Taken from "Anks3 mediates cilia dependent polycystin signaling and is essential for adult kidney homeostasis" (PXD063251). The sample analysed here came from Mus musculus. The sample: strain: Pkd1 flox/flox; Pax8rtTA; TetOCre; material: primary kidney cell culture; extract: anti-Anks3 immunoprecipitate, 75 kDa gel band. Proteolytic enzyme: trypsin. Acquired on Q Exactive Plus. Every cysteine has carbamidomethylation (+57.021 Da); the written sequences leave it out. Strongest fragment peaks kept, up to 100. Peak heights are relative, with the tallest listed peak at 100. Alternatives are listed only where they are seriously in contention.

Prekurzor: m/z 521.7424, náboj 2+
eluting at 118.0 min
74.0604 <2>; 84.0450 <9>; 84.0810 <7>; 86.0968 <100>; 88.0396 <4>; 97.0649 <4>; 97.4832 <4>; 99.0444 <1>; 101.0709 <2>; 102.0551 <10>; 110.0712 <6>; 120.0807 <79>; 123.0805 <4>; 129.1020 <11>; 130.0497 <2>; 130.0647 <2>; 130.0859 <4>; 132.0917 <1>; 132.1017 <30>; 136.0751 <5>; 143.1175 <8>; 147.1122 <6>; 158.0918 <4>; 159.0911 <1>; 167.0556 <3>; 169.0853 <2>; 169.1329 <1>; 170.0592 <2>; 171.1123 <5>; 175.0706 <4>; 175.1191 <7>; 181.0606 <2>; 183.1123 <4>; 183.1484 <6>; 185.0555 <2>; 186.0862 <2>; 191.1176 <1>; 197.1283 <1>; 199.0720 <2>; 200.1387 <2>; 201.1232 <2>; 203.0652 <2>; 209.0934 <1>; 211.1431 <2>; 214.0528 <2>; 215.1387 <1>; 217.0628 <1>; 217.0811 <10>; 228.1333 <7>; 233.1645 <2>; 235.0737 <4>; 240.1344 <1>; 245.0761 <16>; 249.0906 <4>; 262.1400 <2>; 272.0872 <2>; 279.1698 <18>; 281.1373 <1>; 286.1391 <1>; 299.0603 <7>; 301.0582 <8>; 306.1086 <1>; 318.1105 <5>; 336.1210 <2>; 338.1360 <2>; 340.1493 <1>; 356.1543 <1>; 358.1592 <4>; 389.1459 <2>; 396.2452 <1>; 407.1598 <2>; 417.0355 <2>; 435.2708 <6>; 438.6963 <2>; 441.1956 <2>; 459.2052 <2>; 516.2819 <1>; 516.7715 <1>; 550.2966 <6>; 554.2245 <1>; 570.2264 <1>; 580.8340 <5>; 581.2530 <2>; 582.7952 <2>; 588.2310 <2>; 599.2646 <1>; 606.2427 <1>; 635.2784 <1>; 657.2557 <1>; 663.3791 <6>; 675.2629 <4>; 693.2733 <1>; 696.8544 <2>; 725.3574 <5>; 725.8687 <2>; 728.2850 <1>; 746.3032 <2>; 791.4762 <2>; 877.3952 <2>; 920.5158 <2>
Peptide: DELTM(ox)SAFL
How sure: confident
Could also be: none close
Elemental formula: C45H71N9O17S
Theoretical neutral mass: 1041.4689 Da
Precursor mass error: +1.3 ppm
Matched intensity: 60%
Bond coverage: 7 of 8
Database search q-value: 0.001
Organism: Mus musculus
Observed mass: 1041.470 Da
Termini: one end was not made by the enzyme
Peak annotations: imm T at 74.0604, imm E-H2O at 84.0450, imm L/I at 86.0968, a1 at 88.0396, imm E at 102.0551, imm F at 120.0807, y1 at 132.1017, internal-LT-H2O at 197.1283, internal-LT at 215.1387, internal-M(ox)S-H2O at 217.0628, a2 at 217.0811, internal-M(ox)S at 235.0737, b2 at 245.0761, internal-TM(ox) at 249.0906, y2 at 279.1698, internal-M(ox)SA at 306.1086, internal-TM(ox)S-H2O at 318.1105, internal-TM(ox)S at 336.1210, b3-H2O at 340.1493, b3 at 358.1592, internal-TM(ox)SA at 407.1598, b4-H2O at 441.1956, b4 at 459.2052, b5-H2O at 588.2310, b5 at 606.2427, b6-H2O at 675.2629, b6 at 693.2733, b7-H2O at 746.3032